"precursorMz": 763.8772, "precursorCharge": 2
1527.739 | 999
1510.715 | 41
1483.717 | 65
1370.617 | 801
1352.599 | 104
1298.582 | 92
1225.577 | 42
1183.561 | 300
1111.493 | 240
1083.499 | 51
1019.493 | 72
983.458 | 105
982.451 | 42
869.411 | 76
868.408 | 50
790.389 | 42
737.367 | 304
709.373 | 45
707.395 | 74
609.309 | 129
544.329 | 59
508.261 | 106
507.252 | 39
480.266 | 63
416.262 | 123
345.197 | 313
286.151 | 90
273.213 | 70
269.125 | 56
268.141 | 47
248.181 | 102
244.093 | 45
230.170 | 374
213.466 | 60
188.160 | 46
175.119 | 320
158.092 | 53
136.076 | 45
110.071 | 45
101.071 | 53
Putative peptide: (+229.16)-DYTQMNELQR
How sure: 0.99
Elemental formula: C61[13C]4H104N17[15N]O22S | Calculated mass: 1525.7398 Da | Backbone bonds with an ion: 8 of 9 | From protein: Glutathione peroxidase 1 (GPX1, P07203) | Precursor neutral mass: 1525.740 Da | Order not fixed by the main ion series: L8-Q9
Ions assigned: [(230.17, "cleaved tag"), (175.12, "y1"), (345.20, "b1"), (737.37, "b4"), (1111.49, "b7"), (609.31, "b3"), (416.26, "y3"), (508.26, "b2"), (286.15, "y2-17"), (1019.49, "y8"), (480.27, "a2"), (101.07, "imm(Q)"), (158.09, "y1-17"), (1083.50, "a7"), (868.41, "b5"), (709.37, "a4"), (136.08, "imm(Y)"), (982.45, "b6"), (790.39, "y6")]

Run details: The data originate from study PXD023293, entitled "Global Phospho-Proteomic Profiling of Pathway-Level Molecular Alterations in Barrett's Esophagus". Sample: Homo sapiens. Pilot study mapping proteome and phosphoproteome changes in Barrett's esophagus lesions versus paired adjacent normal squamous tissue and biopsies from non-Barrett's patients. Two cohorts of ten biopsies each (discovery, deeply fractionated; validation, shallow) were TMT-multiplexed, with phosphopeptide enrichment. The sample: material: esophageal biopsy; multiplexed: Barrett's esophagus, paired adjacent normal and non-Barrett's control biopsies. enzyme=trypsin. Acquired on Q Exactive HF-X. Where isotope peaks gave a fragment's charge, it was converted to its singly charged m/z.